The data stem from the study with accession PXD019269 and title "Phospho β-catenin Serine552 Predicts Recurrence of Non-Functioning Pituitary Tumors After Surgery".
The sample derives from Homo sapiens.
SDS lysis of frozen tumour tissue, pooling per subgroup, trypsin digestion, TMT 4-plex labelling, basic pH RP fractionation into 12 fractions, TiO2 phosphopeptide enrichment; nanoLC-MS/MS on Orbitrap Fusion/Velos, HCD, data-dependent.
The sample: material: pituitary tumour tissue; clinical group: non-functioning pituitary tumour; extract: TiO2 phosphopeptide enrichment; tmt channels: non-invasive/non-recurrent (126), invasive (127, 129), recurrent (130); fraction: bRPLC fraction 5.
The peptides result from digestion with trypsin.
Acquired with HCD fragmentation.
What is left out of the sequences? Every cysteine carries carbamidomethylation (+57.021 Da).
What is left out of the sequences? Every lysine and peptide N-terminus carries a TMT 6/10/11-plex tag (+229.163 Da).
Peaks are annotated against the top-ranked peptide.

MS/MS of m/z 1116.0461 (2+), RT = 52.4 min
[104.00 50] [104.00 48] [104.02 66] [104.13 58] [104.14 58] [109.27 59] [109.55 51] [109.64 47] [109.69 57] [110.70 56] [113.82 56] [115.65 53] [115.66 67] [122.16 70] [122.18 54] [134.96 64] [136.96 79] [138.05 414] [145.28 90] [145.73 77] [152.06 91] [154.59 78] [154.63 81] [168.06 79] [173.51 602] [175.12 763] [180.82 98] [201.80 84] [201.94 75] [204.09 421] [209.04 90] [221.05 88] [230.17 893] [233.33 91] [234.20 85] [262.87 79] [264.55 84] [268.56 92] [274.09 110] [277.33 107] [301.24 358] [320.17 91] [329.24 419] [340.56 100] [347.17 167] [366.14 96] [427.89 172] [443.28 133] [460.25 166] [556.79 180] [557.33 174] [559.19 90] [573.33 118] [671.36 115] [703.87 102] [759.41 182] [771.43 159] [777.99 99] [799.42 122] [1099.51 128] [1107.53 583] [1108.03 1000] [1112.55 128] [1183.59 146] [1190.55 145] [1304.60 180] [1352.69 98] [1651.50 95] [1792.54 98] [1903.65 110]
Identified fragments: 175.12: y1, 230.17: intact tag, 301.24: a1, 329.24: b1, 347.17: y3, 443.28: b2, 460.25: y4, 557.33: b3, 573.33: y5, 671.36: b4, 759.41: y6, 799.42: b5, 1107.53: p-17^2, 1108.03: p-17^2 iso1, 1112.55: b8, 1183.59: b9, 1190.55: y10, 1304.60: y11
ID: VNNNQQNAACEWLLGDR
Probability: 0.99
Error: +1.1 ppm
Cleavages seen: 14 of 16
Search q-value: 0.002
Source protein: Ubiquitin-associated domain-containing protein 1 (UBAC1, Q9BSL1)